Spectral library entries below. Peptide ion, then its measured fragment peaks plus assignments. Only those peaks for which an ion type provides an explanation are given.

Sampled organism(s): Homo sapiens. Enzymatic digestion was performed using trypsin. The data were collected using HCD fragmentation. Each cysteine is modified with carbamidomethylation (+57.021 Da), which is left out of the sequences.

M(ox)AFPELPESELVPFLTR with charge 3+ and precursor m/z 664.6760
(120.081,313) = immonium F
(175.119,411) = y1
(191.084,234) = a2
(199.071,334) = int. ES-18
(199.108,449) = int. PE-28
(217.082,375) = int. ES
(217.133,384) = int. FP-28
(219.079,812) = b2
(227.102,1484) = int. PE
(245.129,486) = int. FP
(296.124,872) = int. PES-18
(302.149,294) = b3-64
(314.134,363) = int. PES
(317.189,1680) = y5^2
(340.186,978) = int. PEL
(366.148,1740) = b3
(389.250,489) = y3
(443.176,568) = int. PESE
(536.319,684) = y4
(556.260,387) = int. PESEL
(566.283,330) = int. PELPE
(592.241,482) = b5
(616.346,320) = y5-17
(633.371,10000) = y5
(641.329,331) = b6-64
(655.331,240) = int. PESELV
(677.334,441) = a6
(705.326,2703) = b6
(732.439,2030) = y6
(845.523,1306) = y7
(931.422,308) = b8
(974.567,345) = y8
(1000.441,263) = b9-18
(1061.600,719) = y9
(1129.487,268) = b10-18
(1147.497,932) = b10
(1260.579,250) = b11
(1287.695,335) = y11
Confidence: 99%